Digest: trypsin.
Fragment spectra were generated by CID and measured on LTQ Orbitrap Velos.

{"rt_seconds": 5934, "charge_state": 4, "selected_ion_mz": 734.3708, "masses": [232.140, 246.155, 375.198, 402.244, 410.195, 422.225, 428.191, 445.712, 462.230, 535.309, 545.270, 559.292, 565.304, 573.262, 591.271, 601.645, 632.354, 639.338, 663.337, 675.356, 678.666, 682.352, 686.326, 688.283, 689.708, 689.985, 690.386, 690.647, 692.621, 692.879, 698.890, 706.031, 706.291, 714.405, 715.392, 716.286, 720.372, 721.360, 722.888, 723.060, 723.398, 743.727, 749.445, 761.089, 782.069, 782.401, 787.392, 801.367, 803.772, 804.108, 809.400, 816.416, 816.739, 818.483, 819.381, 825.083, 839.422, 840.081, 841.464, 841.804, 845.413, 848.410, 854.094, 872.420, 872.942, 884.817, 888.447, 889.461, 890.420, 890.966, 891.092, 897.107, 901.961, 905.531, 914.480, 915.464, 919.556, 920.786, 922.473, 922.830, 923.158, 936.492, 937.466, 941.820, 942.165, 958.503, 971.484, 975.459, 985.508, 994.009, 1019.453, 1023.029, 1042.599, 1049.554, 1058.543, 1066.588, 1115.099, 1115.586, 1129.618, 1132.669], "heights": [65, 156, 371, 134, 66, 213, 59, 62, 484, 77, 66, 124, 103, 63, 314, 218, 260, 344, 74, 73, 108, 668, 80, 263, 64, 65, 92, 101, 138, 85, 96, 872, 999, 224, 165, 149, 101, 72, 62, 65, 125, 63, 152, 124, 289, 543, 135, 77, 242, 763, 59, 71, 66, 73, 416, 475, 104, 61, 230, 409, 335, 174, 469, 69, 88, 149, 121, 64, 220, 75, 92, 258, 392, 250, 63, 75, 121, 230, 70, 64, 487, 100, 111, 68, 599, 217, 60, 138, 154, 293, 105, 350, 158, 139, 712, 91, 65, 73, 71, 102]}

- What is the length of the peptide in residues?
  25 amino acid residues.

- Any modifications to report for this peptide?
  The answer is no.

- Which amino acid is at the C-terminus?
  Arginine (R).

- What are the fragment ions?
  y2 (246.155), y3 (375.198), y4 (462.230), y5 (591.271), y7 (819.381), y7++ (410.195), y8 (890.420), y8++ (445.712), y9 (1019.453), b6 (686.326), b14++ (845.413), b15++ (901.961), b15+++ (601.645), b16++ (958.503), b16+++ (639.338), b17++ (1023.029), b17+++ (682.352), b18++ (1058.543), b18+++ (706.031), b19+++ (743.727), b20+++ (782.069), b21+++ (825.083), b22+++ (854.094), b23+++ (897.107), b24+++ (920.786), y5-H2O (573.262), y6-H2O (688.283), y7-H2O (801.367), y14-H2O++ (816.416), b20+++ 13C (782.401)

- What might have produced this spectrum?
  AWADNKIDRNTYQILLEALDESEAR
Confidence in the match: 99%

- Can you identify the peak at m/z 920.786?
  The peak at m/z 920.786 is the ion b24+++, which here means the first 24 residues (AWADNKIDRNTYQILLEALDESEA), charge 3+.

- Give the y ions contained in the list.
  y2, y3, y4, y5, y7, y8 and y9.

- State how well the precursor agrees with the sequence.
  The theoretical m/z is 734.3703, which gives an error of +0.7 ppm.